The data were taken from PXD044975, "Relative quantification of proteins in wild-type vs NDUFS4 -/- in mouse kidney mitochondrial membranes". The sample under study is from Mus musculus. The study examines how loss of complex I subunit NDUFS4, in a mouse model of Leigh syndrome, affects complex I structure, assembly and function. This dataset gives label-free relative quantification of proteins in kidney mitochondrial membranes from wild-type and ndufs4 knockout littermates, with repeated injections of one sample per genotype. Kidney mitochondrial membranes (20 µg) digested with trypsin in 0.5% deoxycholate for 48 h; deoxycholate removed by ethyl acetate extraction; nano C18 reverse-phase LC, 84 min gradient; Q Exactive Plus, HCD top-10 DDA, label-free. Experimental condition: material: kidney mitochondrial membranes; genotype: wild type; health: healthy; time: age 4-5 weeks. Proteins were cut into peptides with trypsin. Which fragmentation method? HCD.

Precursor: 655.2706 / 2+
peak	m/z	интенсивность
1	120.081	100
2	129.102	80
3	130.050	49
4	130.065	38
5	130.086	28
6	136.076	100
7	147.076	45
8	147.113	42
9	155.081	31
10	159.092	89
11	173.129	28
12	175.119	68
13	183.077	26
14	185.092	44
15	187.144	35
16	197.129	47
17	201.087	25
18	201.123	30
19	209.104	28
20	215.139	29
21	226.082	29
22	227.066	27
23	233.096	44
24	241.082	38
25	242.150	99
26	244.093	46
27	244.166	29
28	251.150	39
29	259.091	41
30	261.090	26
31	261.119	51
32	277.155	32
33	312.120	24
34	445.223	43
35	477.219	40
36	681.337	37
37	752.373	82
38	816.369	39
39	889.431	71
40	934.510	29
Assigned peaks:
mz,ion
120.08,F immonium
130.05,y1-17
147.08,y1
159.09,W immonium
183.08,b2-18
201.09,b2
244.09,y2-17
261.12,y2
312.12,b3-18
Interpretation: EAEEEFWQNQ
Assignment confidence: 50%
Alternative assignments: -